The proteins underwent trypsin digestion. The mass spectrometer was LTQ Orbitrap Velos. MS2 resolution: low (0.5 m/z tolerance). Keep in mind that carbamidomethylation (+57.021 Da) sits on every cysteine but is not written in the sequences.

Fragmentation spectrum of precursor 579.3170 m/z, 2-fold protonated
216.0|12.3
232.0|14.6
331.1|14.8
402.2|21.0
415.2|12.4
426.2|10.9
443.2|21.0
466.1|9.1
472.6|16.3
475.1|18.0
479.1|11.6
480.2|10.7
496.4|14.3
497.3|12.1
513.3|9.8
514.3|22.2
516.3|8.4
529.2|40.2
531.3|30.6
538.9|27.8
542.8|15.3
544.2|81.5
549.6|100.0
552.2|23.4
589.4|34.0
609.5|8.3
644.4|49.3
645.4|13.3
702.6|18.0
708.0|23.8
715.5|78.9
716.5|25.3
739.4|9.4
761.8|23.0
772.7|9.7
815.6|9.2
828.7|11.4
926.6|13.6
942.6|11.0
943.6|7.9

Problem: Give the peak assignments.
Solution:
| m/z | ion |
|---|---|
| 331.1 | y3+ +VGR |
| 402.2 | y4+ +A |
| 531.3 | y5+ +E |
| 644.4 | y6+ +L |
| 715.5 | y7+ +A |
| 942.6 | y9+ +NL |
| 529.2 | y10++ +N |
| 216.0 | b2+ +TN |
| 443.2 | b4+ +NL |
| 514.3 | b5+ +A |
| 926.6 | b9+ |
| 513.3 | y5-H2O+ |
| 426.2 | b4-NH3+ |
| 739.4 | b7-NH3+ |
| 415.2 | a4+ |
| 645.4 | y6+ isotope |
| 716.5 | y7+ isotope |
| 943.6 | y9+ isotope |

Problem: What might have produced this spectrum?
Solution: {"TNNLALEAVGR": "99%"}

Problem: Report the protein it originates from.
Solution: Cochlin (COCH, O42163), residues 123 to 133.